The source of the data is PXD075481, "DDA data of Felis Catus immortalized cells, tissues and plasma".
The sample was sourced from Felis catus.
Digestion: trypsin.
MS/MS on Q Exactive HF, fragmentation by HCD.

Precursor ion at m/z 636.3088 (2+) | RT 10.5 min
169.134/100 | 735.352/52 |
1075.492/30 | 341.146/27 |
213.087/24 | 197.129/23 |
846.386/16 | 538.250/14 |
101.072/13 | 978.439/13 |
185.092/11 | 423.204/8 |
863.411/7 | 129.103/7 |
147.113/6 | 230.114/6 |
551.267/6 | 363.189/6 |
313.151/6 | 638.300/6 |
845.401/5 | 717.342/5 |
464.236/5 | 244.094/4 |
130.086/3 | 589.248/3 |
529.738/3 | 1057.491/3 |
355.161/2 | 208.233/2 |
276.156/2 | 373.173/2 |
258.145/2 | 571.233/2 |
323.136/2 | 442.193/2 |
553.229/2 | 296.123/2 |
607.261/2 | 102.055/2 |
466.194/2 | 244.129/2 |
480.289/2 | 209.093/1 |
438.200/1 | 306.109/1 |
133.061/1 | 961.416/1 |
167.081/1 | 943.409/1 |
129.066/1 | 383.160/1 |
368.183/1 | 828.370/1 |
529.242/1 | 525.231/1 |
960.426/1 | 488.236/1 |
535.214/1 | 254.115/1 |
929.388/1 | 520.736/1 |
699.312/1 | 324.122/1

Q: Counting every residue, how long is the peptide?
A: 12 amino acid residues.

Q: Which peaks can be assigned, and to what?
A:
101.072	imm(Q)
102.055	imm(E)
129.103	y1-H2O
130.086	y1-NH3
147.113	y1
167.081	int. PS-H2O
169.134	a2
185.092	int. PS
197.129	b2
213.087	int. PD
244.094	int. DQ
258.145	y2-H2O
276.156	y2
313.151	int. QPS
341.146	int. PDQ
363.189	y3
368.183	y7(2+)
373.173	int. PSST
423.204	y8-H2O(2+)
438.200	int. PDQP
464.236	y4
525.231	int. PDQPS
529.242	y10-H2O(2+)
529.738	y10-NH3(2+)
538.250	y10(2+)
551.267	y5
589.248	int. PSSTSE
638.300	y6
717.342	y7-H2O
735.352	y7
845.401	y8-H2O
846.386	y8-NH3
863.411	y8
960.426	y9-H2O
961.416	y9-NH3
978.439	y9
1057.491	y10-H2O
1075.492	y10

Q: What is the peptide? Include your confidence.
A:
1. PVPDQPSSTSEK: 99%

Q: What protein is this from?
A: Catenin delta 2 (CTNND2, A0ABI7XRI5), residues 16 to 27.

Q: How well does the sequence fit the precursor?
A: Calculated m/z: 636.3093; error: -0.8 ppm.